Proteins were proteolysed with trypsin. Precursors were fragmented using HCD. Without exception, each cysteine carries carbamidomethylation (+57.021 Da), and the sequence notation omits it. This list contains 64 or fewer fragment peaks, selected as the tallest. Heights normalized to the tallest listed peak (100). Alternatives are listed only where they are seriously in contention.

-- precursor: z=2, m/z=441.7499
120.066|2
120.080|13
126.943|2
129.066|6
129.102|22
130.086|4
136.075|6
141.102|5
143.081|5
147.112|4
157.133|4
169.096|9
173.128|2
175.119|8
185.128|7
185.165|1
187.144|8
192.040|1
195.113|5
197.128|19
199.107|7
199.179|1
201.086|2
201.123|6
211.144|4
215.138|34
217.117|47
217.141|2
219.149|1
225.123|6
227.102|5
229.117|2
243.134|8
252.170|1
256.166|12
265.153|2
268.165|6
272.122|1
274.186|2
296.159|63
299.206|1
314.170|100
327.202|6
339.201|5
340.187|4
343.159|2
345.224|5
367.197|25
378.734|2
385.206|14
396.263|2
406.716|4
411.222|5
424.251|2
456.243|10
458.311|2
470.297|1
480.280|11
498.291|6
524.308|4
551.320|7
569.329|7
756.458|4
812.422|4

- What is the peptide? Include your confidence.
  EIAALAPPT
Confidence: 99%

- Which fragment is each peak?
  y1 120.066
internal-AP-CO 141.102
internal-AA 143.081
internal-IA-CO 157.133
internal-AP 169.096
internal-IA 185.128
internal-PP 195.113
y2-H2O 199.107
a2 215.138
y2 217.117
b2-H2O 225.123
b2 243.134
internal-IAA 256.166
b3-H2O 296.159
b3 314.170
internal-AALA 327.202
b4-H2O 367.197
b4 385.206
a5 470.297
b5-H2O 480.280
b5 498.291
b6-H2O 551.320
b6 569.329

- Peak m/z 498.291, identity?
  m/z 498.291 is b5: the first 5 residues (EIAAL), charge 1+.

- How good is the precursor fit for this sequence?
  Theoretical m/z = 441.7502, thus error = -0.7 ppm.

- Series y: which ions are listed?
  y1 and y2.

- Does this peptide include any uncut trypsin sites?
  No site was missed.